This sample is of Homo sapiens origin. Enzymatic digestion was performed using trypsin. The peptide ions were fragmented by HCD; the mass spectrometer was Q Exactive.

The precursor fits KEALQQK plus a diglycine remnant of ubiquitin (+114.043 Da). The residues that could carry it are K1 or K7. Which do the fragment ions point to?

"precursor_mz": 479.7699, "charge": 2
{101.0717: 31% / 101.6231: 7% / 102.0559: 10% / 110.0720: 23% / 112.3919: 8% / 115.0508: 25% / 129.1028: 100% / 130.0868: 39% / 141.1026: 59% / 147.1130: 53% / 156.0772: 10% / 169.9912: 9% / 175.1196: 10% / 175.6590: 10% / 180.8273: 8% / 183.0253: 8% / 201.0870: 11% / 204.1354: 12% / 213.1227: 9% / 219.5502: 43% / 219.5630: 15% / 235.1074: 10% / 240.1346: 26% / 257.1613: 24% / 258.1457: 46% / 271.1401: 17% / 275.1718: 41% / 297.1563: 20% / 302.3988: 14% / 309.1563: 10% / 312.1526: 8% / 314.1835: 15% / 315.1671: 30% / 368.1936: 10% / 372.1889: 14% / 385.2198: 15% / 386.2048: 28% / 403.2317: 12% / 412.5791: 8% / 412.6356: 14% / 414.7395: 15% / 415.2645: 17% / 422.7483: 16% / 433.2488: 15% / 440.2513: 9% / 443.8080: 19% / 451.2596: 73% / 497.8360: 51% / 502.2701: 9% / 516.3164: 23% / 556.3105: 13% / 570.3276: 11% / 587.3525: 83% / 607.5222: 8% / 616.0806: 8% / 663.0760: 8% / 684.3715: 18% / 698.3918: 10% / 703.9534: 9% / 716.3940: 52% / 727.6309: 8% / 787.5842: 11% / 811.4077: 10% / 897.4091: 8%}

The signal assigned to y1 at 147.1130, y5 at 587.3525 and y6 at 716.3940 is compatible with K1 and not with K7. K1 carries the modification: K(gg)EALQQK.

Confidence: firm, 99%
Marked peaks: [(101.0717, "Q immonium"), (102.0559, "E immonium"), (129.1028, "y1-H2O"), (130.0868, "y1-NH3"), (147.1130, "y1"), (257.1613, "y2-H2O"), (258.1457, "y2-NH3"), (275.1718, "y2"), (372.1889, "b2"), (385.2198, "y3-H2O"), (386.2048, "y3-NH3"), (403.2317, "y3"), (516.3164, "y4"), (556.3105, "b4"), (570.3276, "y5-NH3"), (587.3525, "y5"), (684.3715, "b5"), (698.3918, "y6-H2O"), (716.3940, "y6")]